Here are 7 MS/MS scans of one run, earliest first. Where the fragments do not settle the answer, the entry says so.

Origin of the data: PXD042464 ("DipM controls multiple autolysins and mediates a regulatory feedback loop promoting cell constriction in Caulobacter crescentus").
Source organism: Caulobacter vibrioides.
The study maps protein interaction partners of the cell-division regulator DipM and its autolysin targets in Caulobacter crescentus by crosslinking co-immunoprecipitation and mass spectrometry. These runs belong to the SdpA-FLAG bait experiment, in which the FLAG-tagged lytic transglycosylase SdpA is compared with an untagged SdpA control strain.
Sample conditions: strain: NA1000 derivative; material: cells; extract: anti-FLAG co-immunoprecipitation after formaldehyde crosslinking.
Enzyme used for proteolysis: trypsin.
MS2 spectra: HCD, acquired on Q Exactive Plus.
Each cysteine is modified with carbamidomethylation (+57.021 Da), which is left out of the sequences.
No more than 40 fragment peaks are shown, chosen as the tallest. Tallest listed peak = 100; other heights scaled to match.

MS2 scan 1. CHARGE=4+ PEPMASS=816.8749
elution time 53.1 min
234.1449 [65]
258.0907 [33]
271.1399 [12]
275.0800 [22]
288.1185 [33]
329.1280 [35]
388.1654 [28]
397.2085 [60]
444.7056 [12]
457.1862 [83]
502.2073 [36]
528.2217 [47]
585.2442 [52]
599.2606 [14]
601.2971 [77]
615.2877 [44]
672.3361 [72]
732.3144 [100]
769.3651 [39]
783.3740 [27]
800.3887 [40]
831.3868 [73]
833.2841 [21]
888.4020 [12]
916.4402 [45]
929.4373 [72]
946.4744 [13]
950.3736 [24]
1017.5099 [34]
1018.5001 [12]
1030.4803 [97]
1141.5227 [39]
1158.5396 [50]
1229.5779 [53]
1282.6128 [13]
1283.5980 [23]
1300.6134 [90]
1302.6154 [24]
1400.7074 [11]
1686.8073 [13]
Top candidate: AIPCAQAGFVGGGCTMTDAVAAQTEQAGFYSK
Match probability: 0.90
Mass error: +0.6 ppm
Share of listed intensity explained: 75%
Bond coverage: 13 of 31
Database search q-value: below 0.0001
Residues the ladder does not order: A1-G8, V10-M16, T17-V20, G28-F29, S31-K32
Peak identities:
234.1449 [65] = y2
258.0907 [33] = PC internal
271.1399 [12] = AQA internal
275.0800 [22] = GGC internal
288.1185 [33] = TDA internal
329.1280 [35] = PCA internal
388.1654 [28] = ?
397.2085 [60] = y3
444.7056 [12] = ?
457.1862 [83] = PCAQ internal
502.2073 [36] = ?
528.2217 [47] = PCAQA internal
585.2442 [52] = PCAQAG internal
599.2606 [14] = ?
601.2971 [77] = y5
615.2877 [44] = y11^2
672.3361 [72] = y6
732.3144 [100] = ?
769.3651 [39] = b8
783.3740 [27] = y7-NH3
800.3887 [40] = y7
831.3868 [73] = ?
833.2841 [21] = ?
888.4020 [12] = ?
916.4402 [45] = b9
929.4373 [72] = y8
946.4744 [13] = ?
950.3736 [24] = ?
1017.5099 [34] = ?
1018.5001 [12] = ?
1030.4803 [97] = y9
1141.5227 [39] = y10-NH3
1158.5396 [50] = y10
1229.5779 [53] = y11
1282.6128 [13] = y12-H2O
1283.5980 [23] = y12-NH3
1300.6134 [90] = y12
1302.6154 [24] = ?
1400.7074 [11] = ?
1686.8073 [13] = y16

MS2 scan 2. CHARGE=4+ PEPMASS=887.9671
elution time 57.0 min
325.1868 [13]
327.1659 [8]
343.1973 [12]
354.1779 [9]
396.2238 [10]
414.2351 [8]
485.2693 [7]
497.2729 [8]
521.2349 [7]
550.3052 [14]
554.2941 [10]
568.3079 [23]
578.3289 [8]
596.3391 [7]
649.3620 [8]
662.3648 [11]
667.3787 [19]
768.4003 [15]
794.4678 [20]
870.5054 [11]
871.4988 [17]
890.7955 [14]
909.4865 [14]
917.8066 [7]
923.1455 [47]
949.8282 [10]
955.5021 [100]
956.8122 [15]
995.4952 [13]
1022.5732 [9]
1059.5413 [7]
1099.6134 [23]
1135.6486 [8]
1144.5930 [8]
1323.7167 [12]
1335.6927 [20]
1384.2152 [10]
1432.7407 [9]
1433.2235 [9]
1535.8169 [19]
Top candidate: AGITAATVPPPGGDILKGPDGQPDGMLIDHAQALVR
Match probability: 0.90
Mass error: -1.8 ppm
Share of listed intensity explained: 71%
Bond coverage: 14 of 35
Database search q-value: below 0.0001
Residues the ladder does not order: A1-T4, T7-V8, P11-L16, G18-Q22, P23-D24, G25-M26, H30-R36
Peak identities:
325.1868 [13] = b4-H2O
327.1659 [8] = ?
343.1973 [12] = b4
354.1779 [9] = ?
396.2238 [10] = b5-H2O
414.2351 [8] = b5
485.2693 [7] = b6
497.2729 [8] = ?
521.2349 [7] = PPPGGD internal
550.3052 [14] = ?
554.2941 [10] = ?
568.3079 [23] = b7-H2O
578.3289 [8] = ?
596.3391 [7] = ?
649.3620 [8] = ?
662.3648 [11] = y12^2
667.3787 [19] = b8-H2O
768.4003 [15] = y14^2
794.4678 [20] = y7
870.5054 [11] = ?
871.4988 [17] = ?
890.7955 [14] = y26^3
909.4865 [14] = y8
917.8066 [7] = ?
923.1455 [47] = y27^3
949.8282 [10] = ?
955.5021 [100] = y28^3
956.8122 [15] = ?
995.4952 [13] = y19^2
1022.5732 [9] = y9
1059.5413 [7] = y20^2
1099.6134 [23] = ?
1135.6486 [8] = y10
1144.5930 [8] = ?
1323.7167 [12] = y12
1335.6927 [20] = y26^2
1384.2152 [10] = y27^2
1432.7407 [9] = y28^2
1433.2235 [9] = ?
1535.8169 [19] = y14

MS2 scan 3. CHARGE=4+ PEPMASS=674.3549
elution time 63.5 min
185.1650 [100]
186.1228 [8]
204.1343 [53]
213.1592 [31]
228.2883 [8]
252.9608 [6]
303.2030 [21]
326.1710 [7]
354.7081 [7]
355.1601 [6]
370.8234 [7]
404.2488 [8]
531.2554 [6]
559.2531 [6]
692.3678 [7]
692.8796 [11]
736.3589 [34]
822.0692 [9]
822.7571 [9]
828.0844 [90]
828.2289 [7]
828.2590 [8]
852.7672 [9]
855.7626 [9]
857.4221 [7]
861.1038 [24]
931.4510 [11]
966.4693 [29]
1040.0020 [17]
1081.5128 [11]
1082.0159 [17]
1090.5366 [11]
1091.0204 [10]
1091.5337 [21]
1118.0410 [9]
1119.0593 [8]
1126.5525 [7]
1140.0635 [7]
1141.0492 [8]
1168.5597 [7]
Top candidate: IVTQRQPTEEEVRDMLFAFTVGK
Match probability: 0.90
Mass error: +2.2 ppm
Share of listed intensity explained: 55%
Bond coverage: 6 of 22
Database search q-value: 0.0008
Residues the ladder does not order: T3-E11, V12-F19, G22-K23
Peak identities:
185.1650 [100] = a2
186.1228 [8] = y2-H2O
204.1343 [53] = y2
213.1592 [31] = b2
228.2883 [8] = ?
252.9608 [6] = ?
303.2030 [21] = y3
326.1710 [7] = ?
354.7081 [7] = b6-H2O^2
355.1601 [6] = ?
370.8234 [7] = ?
404.2488 [8] = y4
531.2554 [6] = ?
559.2531 [6] = ?
692.3678 [7] = y12^2
692.8796 [11] = ?
736.3589 [34] = ?
822.0692 [9] = ?
822.7571 [9] = ?
828.0844 [90] = y21^3
828.2289 [7] = ?
828.2590 [8] = ?
852.7672 [9] = ?
855.7626 [9] = ?
857.4221 [7] = ?
861.1038 [24] = y22^3
931.4510 [11] = ?
966.4693 [29] = ?
1040.0020 [17] = y18-H2O^2
1081.5128 [11] = ?
1082.0159 [17] = ?
1090.5366 [11] = ?
1091.0204 [10] = ?
1091.5337 [21] = ?
1118.0410 [9] = ?
1119.0593 [8] = ?
1126.5525 [7] = ?
1140.0635 [7] = ?
1141.0492 [8] = ?
1168.5597 [7] = ?

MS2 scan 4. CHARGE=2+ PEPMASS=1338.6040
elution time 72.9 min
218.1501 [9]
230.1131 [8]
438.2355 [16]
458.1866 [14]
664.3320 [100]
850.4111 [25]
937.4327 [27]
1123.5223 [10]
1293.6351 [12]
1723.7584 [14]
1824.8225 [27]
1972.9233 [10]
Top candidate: DASTTQTFTWDEGLWSWPEGYAK
Match probability: 0.90
Mass error: +4.4 ppm
Share of listed intensity explained: 81%
Bond coverage: 7 of 22
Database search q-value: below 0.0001
Residues the ladder does not order: D1-F8, T9-E12, G13-L14, W15-S16, P18-E19, G20-Y21, A22-K23
Peak identities:
218.1501 [9] = y2
230.1131 [8] = TQ internal
438.2355 [16] = y4
458.1866 [14] = b5-H2O
664.3320 [100] = y6
850.4111 [25] = y7
937.4327 [27] = ?
1123.5223 [10] = y9
1293.6351 [12] = y11
1723.7584 [14] = ?
1824.8225 [27] = y15
1972.9233 [10] = ?

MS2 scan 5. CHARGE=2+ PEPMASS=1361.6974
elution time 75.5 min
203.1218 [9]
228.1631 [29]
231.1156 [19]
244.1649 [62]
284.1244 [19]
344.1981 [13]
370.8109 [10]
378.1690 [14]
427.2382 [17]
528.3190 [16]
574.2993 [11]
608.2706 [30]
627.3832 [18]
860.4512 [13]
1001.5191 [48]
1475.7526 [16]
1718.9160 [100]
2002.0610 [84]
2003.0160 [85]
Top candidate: VMITFEPGEPGSGFVFESAIVGGAVPK
Match probability: 0.90
Mass error: +2.9 ppm
Share of listed intensity explained: 70%
Bond coverage: 7 of 26
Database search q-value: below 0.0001
Residues the ladder does not order: V1-M2, T4-E6, P7-E9, P10-I20, G22-V25, P26-K27
Peak identities:
203.1218 [9] = a2
228.1631 [29] = ?
231.1156 [19] = b2
244.1649 [62] = y2
284.1244 [19] = EPG internal
344.1981 [13] = b3
370.8109 [10] = ?
378.1690 [14] = TFE internal
427.2382 [17] = b4-H2O
528.3190 [16] = y6
574.2993 [11] = b5-H2O
608.2706 [30] = ?
627.3832 [18] = y7
860.4512 [13] = ?
1001.5191 [48] = y21^2
1475.7526 [16] = ?
1718.9160 [100] = y18
2002.0610 [84] = y21
2003.0160 [85] = ?

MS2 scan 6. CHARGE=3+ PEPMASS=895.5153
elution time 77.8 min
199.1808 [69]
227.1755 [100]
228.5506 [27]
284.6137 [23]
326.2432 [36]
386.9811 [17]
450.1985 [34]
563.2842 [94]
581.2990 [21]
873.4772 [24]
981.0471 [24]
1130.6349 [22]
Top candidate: LIVVEGIYSMIGDVAPLKEIAAVKR
Match probability: 0.60
Other possibilities: another sequence or form [0.40]
Peak identities:
199.1808 [69] = a2
227.1755 [100] = b2
228.5506 [27] = ?
284.6137 [23] = ?
326.2432 [36] = b3
386.9811 [17] = ?
450.1985 [34] = ?
563.2842 [94] = ?
581.2990 [21] = ?
873.4772 [24] = ?
981.0471 [24] = y18^2
1130.6349 [22] = y21^2

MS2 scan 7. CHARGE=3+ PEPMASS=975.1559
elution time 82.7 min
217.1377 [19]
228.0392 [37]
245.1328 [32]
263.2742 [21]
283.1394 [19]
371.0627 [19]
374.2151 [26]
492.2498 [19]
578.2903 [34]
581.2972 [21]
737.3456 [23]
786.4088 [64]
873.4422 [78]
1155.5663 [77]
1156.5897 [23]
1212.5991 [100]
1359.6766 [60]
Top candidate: LMVVDMFPNLAVAYFGPGQSPESVAQR
Match probability: 0.90
Mass error: +1.7 ppm
Share of listed intensity explained: 79%
Bond coverage: 7 of 26
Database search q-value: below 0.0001
Residues the ladder does not order: L1-M2, V3-Y14, P17-Q19, P21-V24, A25-R27
Peak identities:
217.1377 [19] = a2
228.0392 [37] = ?
245.1328 [32] = b2
263.2742 [21] = ?
283.1394 [19] = PGQ internal
371.0627 [19] = ?
374.2151 [26] = y3
492.2498 [19] = y9-H2O^2
578.2903 [34] = y11^2
581.2972 [21] = ?
737.3456 [23] = ?
786.4088 [64] = y7
873.4422 [78] = y8
1155.5663 [77] = y11
1156.5897 [23] = ?
1212.5991 [100] = y12
1359.6766 [60] = y13